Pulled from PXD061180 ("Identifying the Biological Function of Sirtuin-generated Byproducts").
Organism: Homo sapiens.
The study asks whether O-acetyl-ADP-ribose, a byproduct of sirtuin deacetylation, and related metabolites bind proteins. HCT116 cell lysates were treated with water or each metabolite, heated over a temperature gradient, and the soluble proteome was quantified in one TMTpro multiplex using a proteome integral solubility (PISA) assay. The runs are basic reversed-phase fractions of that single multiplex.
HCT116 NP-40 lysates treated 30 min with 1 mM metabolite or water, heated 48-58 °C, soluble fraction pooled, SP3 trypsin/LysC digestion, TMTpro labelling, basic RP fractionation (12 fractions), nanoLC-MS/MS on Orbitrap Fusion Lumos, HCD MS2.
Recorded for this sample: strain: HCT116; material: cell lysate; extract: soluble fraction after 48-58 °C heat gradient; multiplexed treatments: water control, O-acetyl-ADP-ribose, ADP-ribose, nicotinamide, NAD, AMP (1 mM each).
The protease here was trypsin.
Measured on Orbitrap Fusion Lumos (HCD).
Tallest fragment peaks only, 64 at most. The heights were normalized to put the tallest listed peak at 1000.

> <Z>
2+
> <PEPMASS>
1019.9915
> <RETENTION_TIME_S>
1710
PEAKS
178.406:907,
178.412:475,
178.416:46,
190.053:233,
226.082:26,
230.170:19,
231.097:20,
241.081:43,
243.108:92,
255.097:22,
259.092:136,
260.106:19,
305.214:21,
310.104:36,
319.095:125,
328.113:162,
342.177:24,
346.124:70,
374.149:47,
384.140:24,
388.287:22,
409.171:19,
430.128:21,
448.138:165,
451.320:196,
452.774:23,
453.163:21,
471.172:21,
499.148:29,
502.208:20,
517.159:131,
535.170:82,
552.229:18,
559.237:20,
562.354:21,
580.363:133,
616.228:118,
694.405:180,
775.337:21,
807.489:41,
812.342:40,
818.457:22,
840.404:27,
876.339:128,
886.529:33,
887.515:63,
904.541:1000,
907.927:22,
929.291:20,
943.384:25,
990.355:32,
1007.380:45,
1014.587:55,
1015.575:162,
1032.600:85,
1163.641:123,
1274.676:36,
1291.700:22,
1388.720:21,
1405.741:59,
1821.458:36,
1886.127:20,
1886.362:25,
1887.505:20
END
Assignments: 190.05 b1, 231.10 internal EE-CO, 241.08 internal EE-H2O, 243.11 internal NQ, 255.10 b2-CH4SO, 259.09 internal EE, 260.11 internal QM, 305.21 intact tag, 319.10 b2, 328.11 internal EES-H2O, 342.18 internal VNQ, 346.12 internal EES, 374.15 internal NQM, 384.14 b3-CH4SO, 430.13 b3-H2O, 448.14 b3, 451.32 y1, 471.17 b4-CH4SO, 502.21 internal NQMQ, 517.16 b4-H2O, 535.17 b4, 562.35 y2-H2O, 580.36 y2, 616.23 b5-H2O, 694.41 y3, 807.49 y4, 812.34 b7-CH4SO, 876.34 b7, 886.53 y5-H2O, 887.52 y5-NH3, 904.54 y5, 943.38 b8-CH4SO, 990.36 b8-NH3, 1007.38 b8, 1014.59 y6-H2O, 1015.58 y6-NH3, 1032.60 y6, 1163.64 y7, 1274.68 y8-NH3, 1291.70 y8, 1388.72 y9-NH3, 1405.74 y9
Top hit: [Acetyl]-M[Oxidation]EESVNQMQPLNEK[TMTpro]
How sure: 99%
Monoisotopic mass: 2037.9672 Da
Precursor error: +0.6 ppm
Explained intensity: 69%
Bonds covered: 13 of 13
Species: Homo sapiens
Observed mass: 2037.968 Da